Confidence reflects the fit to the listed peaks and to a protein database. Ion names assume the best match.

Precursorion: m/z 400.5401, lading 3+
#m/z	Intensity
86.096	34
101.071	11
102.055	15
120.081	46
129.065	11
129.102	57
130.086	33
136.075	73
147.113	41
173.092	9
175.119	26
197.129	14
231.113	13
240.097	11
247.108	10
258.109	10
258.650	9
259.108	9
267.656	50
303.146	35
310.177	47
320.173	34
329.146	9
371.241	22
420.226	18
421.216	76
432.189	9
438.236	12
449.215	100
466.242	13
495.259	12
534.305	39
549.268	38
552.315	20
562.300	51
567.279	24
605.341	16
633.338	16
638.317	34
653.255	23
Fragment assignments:
m/z 86.10: Imm-L/I
m/z 101.07: Imm-Q
m/z 102.06: Imm-E
m/z 129.10: y1-H2O
m/z 130.09: y1-NH3
m/z 136.08: Imm-Y
m/z 147.11: y1
m/z 240.10: int. EQ-H2O
m/z 258.11: int. EQ
m/z 303.15: b2-NH3
m/z 310.18: y2
m/z 320.17: b2
m/z 329.15: int. AEQ
m/z 420.23: y3-H2O
m/z 421.22: a3
m/z 432.19: b3-NH3
m/z 438.24: y3
m/z 449.22: b3
m/z 534.31: a4
m/z 549.27: y4-H2O
m/z 562.30: b4
m/z 567.28: y4
m/z 605.34: a5
m/z 633.34: b5
m/z 638.32: y5
Hits:
- YREIAEQYK 99%
PTMs: none | Formula: C54H82N14O17 | Theoretical neutral mass: 1198.5982 Da | Precursor error: +0.2 ppm | Share of listed intensity explained: 75% | Order not fixed by the main ion series: Y1-R2

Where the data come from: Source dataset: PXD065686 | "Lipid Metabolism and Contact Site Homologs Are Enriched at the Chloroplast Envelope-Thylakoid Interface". The sample was sourced from Lathyrus oleraceus. Sample conditions: material: chloroplast membrane fraction; extract: sucrose gradient membrane fraction, in-gel tryptic digest. The proteins had been digested by trypsin. Acquisition instrument: Orbitrap Eclipse.